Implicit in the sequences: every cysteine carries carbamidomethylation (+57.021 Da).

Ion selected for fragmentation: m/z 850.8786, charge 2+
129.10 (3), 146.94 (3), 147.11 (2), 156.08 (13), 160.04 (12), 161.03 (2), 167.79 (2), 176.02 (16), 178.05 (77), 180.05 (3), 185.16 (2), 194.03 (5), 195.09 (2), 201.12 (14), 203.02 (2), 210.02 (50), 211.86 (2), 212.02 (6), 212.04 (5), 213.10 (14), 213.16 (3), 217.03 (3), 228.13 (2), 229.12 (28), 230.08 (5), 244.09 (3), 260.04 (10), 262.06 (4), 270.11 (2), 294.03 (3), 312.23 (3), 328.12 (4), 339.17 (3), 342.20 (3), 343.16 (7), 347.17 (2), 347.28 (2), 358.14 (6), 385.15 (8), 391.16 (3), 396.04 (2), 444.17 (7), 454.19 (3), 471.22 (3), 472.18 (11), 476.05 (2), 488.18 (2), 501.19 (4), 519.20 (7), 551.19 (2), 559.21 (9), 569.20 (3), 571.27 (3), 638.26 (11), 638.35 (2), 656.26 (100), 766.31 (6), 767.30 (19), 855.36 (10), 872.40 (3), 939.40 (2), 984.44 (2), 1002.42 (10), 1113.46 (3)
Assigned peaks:
156.08,y(1)+
213.10,y(2)+
328.12,y(3)+
385.15,y(4)+
472.18,y(5)+
559.21,y(6)+
656.26,y(7)+
855.36,y(9)+
1002.42,y(10)+
229.12,b(2)+
342.20,b(3)+
571.27,b(5)+
195.09,y(2)-H2O+
638.26,y(7)-H2O+
766.31,y(8)-H2O+
767.30,y(8)-NH3+
1113.46,y(11)-NH3+
201.12,a(2)+
228.13,int(LN)
230.08,int(ND)
244.09,int(DQ)
343.16,int(LND)
347.17,int(QFA)
358.14,int(NDQ)
391.16,int(DQF)
444.17,int(PSSGD)
471.22,int(LNDQ)
501.19,int(PSSGDG)
First choice: VELNDQFAQPSSGDGH
Match confidence: 99%
Other contenders: none close
Modifications: none
Elemental formula: C71H105N21O28
Bond coverage: 12 of 15
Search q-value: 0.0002
Protein match: Espin (Espn, Q9ET47)
Protein positions: 494-509
Species: Mus musculus
Peptide ends: one end was not made by the enzyme

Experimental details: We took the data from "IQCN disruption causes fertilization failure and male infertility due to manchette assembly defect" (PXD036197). Source organism: Mus musculus. Recorded for this sample: strain: C57BL/6J; material: testis; time: 8 weeks of age; extract: calmodulin immunoprecipitation eluate. For digestion, trypsin was used. Instrument of acquisition: Q Exactive HF. Fragment peaks have been charge-reduced to 1+ wherever their charge could be determined.